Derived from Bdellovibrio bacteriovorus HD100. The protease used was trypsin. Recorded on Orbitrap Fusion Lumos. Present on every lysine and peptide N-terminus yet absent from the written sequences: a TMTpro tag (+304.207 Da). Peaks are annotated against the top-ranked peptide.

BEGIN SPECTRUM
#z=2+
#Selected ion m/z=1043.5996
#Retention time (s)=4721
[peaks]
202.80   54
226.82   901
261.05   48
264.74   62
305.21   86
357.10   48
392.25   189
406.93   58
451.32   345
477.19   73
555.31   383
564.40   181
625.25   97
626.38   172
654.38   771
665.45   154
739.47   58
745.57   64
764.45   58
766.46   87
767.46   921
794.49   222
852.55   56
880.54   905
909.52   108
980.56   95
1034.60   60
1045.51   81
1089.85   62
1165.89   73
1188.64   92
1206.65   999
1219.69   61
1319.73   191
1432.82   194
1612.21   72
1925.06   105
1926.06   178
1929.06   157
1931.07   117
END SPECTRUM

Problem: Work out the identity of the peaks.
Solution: 451.32 y1 | 564.40 y2 | 665.45 y3 | 794.49 y4 | 909.52 y5 | 980.56 y6 | 1206.65 y8 | 1319.73 y9 | 1432.82 y10 | 392.25 b1 | 555.31 b2 | 654.38 b3 | 767.46 b4 | 880.54 b5 | 1188.64 y8-H2O | 626.38 a3 | 739.47 a4 | 852.55 a5 | 1034.60 precursor-H2O 2+ | 305.21 tag ion

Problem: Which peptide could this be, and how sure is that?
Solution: {"SYVILPEADETLK": 0.99}